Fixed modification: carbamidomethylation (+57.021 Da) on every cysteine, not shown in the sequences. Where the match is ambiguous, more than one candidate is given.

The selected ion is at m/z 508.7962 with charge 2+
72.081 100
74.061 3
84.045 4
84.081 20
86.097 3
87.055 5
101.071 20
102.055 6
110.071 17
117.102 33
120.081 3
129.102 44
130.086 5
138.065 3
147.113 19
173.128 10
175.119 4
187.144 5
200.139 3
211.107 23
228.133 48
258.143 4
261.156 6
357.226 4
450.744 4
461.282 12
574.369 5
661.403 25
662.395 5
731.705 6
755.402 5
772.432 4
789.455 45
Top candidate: VQQSLGTRK
Confidence: 0.99
PTMs: none | Monoisotopic mass: 1015.5774 Da | Bond coverage: 5 of 8 | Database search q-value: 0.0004 | Protein: eIF5-mimic protein 1 (BZW2, Q9Y6E2) | Protein positions: 248-256 | Taxon: Homo sapiens | Measured neutral mass: 1015.578 Da | Order not shown by the fragments: V1-Q2, G6-R8
Explained peaks:
Imm-V: 72.081
b2: 228.133
y7: 789.455
y1-H2O: 129.102
y6: 661.403
b2-NH3: 211.107
Imm-K-NH3: 84.081
Imm-Q: 101.071
y1: 147.113
y4: 461.282
y5: 574.369
y1-NH3: 130.086
y8-NH3(2+): 450.744
internal SLG: 258.143
y7-NH3: 772.432
Imm-Q-NH3: 84.045
a2: 200.139
Imm-L/I: 86.097
Imm-T: 74.061

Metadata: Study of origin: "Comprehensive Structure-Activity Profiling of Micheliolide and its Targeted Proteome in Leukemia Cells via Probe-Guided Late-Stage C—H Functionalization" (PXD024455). The biological source of the sample is Homo sapiens. Protein cleavage by trypsin. Fragmentation by HCD; spectra measured on Q Exactive Plus.